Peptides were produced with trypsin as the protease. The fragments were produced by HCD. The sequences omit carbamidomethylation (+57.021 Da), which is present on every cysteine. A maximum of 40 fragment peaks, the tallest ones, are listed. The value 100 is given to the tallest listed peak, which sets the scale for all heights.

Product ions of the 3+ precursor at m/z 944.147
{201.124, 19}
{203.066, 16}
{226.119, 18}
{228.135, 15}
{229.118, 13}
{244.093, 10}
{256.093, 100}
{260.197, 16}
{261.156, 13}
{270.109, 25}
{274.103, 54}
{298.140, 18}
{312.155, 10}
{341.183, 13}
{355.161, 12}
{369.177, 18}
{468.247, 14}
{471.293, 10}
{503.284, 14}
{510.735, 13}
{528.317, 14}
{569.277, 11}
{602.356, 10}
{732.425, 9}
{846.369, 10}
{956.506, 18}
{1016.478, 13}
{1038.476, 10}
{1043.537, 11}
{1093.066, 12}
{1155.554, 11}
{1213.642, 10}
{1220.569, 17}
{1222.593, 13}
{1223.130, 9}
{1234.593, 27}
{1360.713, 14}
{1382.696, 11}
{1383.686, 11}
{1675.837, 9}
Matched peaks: 260.197 y2 | 503.284 y4 | 602.356 y5 | 956.506 y8 | 1043.537 y9 | 1213.642 y11 | 1360.713 y12 | 1093.066 y20++ | 203.066 b2 | 274.103 b3 | 1234.593 b13 | 256.093 b3-H2O | 369.177 b4-H2O | 201.124 IS internal | 226.119 PQ internal | 229.118 EV internal | 244.093 NE internal | 341.183 ATPA internal | 355.161 PQE internal
Interpretation: DSAISATPAEVLGHVFGLSPQEVNELK and a sodium ion in place of a proton (+21.982 Da), position not fixed by the fragments [tentative]
Neutral mass: 2829.419 Da